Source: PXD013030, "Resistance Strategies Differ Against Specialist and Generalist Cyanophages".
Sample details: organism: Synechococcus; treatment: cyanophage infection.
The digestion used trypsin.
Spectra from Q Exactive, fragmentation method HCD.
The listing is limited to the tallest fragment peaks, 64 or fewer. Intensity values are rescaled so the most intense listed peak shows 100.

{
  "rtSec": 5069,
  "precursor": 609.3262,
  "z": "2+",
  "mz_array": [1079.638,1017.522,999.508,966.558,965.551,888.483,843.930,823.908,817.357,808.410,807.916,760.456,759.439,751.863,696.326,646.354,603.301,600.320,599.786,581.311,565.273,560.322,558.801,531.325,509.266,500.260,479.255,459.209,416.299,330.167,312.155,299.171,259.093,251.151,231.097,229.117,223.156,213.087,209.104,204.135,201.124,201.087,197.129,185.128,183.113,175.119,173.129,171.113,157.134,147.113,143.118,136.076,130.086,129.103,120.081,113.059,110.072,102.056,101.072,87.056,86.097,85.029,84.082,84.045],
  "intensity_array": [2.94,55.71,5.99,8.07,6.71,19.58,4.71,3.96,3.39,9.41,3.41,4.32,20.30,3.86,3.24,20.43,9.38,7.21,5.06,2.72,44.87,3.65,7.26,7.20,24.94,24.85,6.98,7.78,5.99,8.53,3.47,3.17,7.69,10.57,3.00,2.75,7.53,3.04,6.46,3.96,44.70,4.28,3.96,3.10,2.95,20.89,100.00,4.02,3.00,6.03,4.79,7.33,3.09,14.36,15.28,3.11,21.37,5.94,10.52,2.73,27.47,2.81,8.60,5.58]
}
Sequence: TVEEIN[Deamidated]DLKR
P(correct): 0.99
Mods: deamidation on N6
Mass error: +6.5 ppm
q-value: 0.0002
Explained peaks:
ion	m/z
y(1)	175.119
y(3)	416.299
y(4)	531.325
y(5)	646.354
y(6)	759.439
y(7)	888.483
y(8)	1017.522
y(8)++	509.266
y(9)++	558.801
b(2)	201.124
b(3)	330.167
b(4)	459.209
y(8)-H2O	999.508
y(8)-H2O++	500.260
b(2)-H2O	183.113
b(3)-H2O	312.155
a(2)	173.129
parent-H2O++	600.320
internal-VE	229.117
internal-EE-CO	231.097
internal-EE	259.093
imm. E-H2O	84.045
imm. K-NH3	84.082
imm. L/I	86.097
imm. E	102.056